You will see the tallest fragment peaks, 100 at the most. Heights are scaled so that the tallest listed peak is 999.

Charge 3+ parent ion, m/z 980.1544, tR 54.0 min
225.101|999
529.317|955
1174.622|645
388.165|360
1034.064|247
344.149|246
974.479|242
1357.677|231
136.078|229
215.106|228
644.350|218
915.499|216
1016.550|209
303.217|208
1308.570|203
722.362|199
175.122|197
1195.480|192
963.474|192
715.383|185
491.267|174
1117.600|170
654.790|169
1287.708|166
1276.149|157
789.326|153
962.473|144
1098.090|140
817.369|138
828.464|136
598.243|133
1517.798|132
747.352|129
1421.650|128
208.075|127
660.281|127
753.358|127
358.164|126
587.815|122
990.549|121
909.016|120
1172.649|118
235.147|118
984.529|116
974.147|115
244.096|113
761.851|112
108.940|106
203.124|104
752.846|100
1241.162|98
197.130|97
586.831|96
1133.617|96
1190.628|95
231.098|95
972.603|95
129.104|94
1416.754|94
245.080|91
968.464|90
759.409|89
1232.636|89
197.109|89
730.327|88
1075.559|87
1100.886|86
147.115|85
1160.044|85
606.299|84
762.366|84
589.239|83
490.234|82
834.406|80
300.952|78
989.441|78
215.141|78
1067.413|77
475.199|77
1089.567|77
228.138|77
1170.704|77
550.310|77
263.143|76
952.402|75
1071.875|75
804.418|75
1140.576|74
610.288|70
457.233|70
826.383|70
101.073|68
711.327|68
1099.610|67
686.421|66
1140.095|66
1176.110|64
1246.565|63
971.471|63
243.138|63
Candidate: SHYSNAEYDQLLTEIGTTSLADPEKR 0.99
Chemical formula: C126H196N34O47
Precursor error: +14.3 ppm
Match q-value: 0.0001
Source protein: Peptide ABC transporter substrate-binding protein (RAK27_15790, A0AAW9JWV7)
Position in protein: 482-507
Neutral mass: 2937.441 Da
Order not fixed by the main ion series: S1-H2, A21-D22, P23-E24
Peak annotations: 175.12 y1, 303.22 y2, 529.32 y4, 715.38 y6, 828.46 y7, 915.50 y8, 1016.55 y9, 1117.60 y10, 1174.62 y11, 587.82 y11^2, 1287.71 y12, 644.35 y12^2, 1416.75 y13, 1517.80 y14, 759.41 y14^2, 1075.56 y19^2, 1140.10 y20^2, 1232.64 y22^2, 1276.15 y23^2, 1357.68 y24^2, 225.10 b2, 388.17 b3, 475.20 b4, 589.24 b5, 660.28 b6, 789.33 b7, 952.40 b8, 1067.41 b9, 1195.48 b10, 598.24 b10^2, 1308.57 b11, 654.79 b11^2, 1421.65 b12, 711.33 b12^2, 761.85 b13^2, 826.38 b14^2, 752.85 b13-H2O^2, 817.37 b14-H2O^2, 197.11 a2, 974.15 parent-H2O^3, 974.48 parent-NH3^3, 197.13 int. LT-H2O, 215.14 int. LT, 231.10 int. TE, 243.14 int. EI, 244.10 int. DQ, 101.07 Q immonium, 136.08 Y immonium

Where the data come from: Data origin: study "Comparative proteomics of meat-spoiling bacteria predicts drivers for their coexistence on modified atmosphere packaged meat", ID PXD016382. The sample: material: bacterial cells; medium: meat simulation medium; time: exponential growth phase. The sample was digested using trypsin. Spectra were recorded on Q Exactive HF-X using HCD fragmentation.